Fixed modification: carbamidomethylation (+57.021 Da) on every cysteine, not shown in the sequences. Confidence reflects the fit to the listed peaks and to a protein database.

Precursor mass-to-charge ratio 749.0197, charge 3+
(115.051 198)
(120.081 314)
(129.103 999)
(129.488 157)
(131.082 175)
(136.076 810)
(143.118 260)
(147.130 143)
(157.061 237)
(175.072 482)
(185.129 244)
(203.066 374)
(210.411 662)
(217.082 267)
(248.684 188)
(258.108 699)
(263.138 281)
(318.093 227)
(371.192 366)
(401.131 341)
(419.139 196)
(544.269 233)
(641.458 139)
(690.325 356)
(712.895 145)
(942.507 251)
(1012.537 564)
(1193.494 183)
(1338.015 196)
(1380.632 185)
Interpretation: SDDTIAVYFKDSVNPQCTGK, 90%
Explained intensity: 42%; Backbone bonds with an ion: 4 of 19; From protein: Hypothetical lipoprotein (H16_B2304, Q0JYT8); Residues: 96-115; Order taken from the database: S1-D2, I5-N14, P15-K20
Ions assigned:
690.325	y6
203.066	b2
318.093	b3
419.139	b4
129.103	y1-H2O
401.131	b4-H2O
175.072	a2
120.081	imm. F
136.076	imm. Y

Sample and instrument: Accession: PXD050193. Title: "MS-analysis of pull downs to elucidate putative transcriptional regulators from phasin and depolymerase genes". Origin (species): Cupriavidus necator H16. Sample details: strain: Re2058/pCB113 (derived from H16); material: promoter pull-down eluate from crude protein extract; medium: mineral salts medium with canola oil and urea; treatment: promoter DNA pull-down. For digestion, trypsin was used. The measurements were made on Q Exactive HF. Charge deconvolution was applied to those fragments whose charge was readable.